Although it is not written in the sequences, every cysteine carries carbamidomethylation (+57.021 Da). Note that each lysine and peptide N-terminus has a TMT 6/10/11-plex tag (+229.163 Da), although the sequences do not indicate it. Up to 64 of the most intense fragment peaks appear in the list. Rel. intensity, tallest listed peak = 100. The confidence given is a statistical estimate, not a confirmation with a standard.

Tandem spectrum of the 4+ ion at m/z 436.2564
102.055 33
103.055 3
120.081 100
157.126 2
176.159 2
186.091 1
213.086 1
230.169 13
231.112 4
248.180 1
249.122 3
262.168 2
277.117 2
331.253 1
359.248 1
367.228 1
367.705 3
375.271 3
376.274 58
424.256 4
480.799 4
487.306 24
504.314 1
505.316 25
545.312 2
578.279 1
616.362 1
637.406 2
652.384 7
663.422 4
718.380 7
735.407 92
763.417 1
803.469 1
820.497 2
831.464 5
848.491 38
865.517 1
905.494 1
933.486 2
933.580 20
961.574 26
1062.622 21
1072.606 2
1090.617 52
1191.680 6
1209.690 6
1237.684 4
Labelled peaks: [(376.274, "y1"), (505.316, "y2"), (652.384, "y3"), (367.228, "b1"), (262.168, "b2²⁺"), (735.407, "b4"), (848.491, "b5"), (961.574, "b6"), (1090.617, "b7"), (1237.684, "b8"), (359.248, "y1-NH3"), (487.306, "y2-H2O"), (763.417, "y4-H2O"), (718.380, "b4-NH3"), (831.464, "b5-NH3"), (1072.606, "b7-H2O"), (820.497, "a5"), (933.580, "a6"), (1062.622, "a7"), (1209.690, "a8"), (213.086, "internal-PD"), (249.122, "internal-EF-CO"), (277.117, "internal-EF"), (102.055, "immonium E"), (120.081, "immonium F"), (230.169, "whole tag")]
Candidate: HRPDLIEFEK (confidence 0.99)
Formula: C74[13C]8H130N18[15N]2O21
Calculated mass: 1740.9928 Da
Explained intensity: 91%
Cleavages seen: 8 of 9
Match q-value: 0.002
From protein: Spectrin beta chain (NEMVEDRAFT_v1g165235, A7S1C0)
Organism: Nematostella vectensis
Precursor neutral mass: 1740.996 Da
Order taken from the database: P3-D4

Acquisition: Sample organism: Nematostella vectensis. Sample conditions: material: decellularized mesoglea (extracellular matrix). Proteolysis was carried out with trypsin. The experiment used Q Exactive as its mass spectrometer.